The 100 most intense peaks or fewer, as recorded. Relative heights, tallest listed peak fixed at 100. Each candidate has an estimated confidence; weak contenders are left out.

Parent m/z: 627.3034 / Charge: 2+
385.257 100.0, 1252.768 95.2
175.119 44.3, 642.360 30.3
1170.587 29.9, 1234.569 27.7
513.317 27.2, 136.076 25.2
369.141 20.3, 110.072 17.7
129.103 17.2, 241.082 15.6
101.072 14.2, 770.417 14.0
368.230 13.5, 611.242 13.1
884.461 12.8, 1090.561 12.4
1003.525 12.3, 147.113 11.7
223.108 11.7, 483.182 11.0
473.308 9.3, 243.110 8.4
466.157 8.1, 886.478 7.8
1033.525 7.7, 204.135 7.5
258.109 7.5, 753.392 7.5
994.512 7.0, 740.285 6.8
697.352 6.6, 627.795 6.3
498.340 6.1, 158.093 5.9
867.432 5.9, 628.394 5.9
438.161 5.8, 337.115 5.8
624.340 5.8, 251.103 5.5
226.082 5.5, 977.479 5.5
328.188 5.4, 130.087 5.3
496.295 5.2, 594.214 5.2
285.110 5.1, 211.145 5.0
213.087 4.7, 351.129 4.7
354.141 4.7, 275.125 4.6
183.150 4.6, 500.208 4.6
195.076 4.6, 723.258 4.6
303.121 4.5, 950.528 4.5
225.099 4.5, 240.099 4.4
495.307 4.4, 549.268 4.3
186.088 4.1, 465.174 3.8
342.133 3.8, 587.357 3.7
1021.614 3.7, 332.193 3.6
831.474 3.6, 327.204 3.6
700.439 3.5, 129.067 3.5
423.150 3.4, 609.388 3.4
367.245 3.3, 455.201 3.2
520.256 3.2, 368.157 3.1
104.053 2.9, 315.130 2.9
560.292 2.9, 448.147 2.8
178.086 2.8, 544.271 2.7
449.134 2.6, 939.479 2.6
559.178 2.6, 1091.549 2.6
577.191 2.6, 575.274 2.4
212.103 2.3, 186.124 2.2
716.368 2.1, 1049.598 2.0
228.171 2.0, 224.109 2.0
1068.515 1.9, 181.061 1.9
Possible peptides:
* NAEELHQAWR, probability 0.90
Molecular formula: C54H80N18O17 | Calculated mass: 1252.5949 Da | Mass error: -2.1 ppm | Matched intensity: 11% | Organism: Sordaria macrospora | Order not shown by the fragments: N1-A2, E4-L5, Q7-W9
Peak identities:
175.12  y1
560.29  y4
697.35  y5
939.48  y7
1068.52  y8
186.09  b2
315.13  b3
158.09  a2
101.07  Imm-Q
110.07  Imm-H

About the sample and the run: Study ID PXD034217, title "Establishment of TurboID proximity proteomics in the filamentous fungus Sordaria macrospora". Species: Sordaria macrospora. The study establishes TurboID-based proximity labeling (BioID) in the filamentous fungus Sordaria macrospora, using the STRIPAK complex interactor SCI1 as bait. Four biological replicates of a deletion strain complemented with SCI1-TurboID and four of a control strain expressing free TurboID were biotin-boosted, and biotinylated proteins were affinity-enriched and quantified label-free. Conditions of this sample: material: mycelium; medium: Sordaria Westergaard's medium with 50 nM biotin and 40 mg/L arginine; time: 4 days growth; treatment: biotin boost 10 µM, 30 min; extract: biotin affinity purification (Strep-Tactin). The peptides come from proteins digested with trypsin. MS/MS acquired on Q Exactive HF. The peak lists were processed by MaxQuant, which moves fragments of known charge to their 1+ m/z.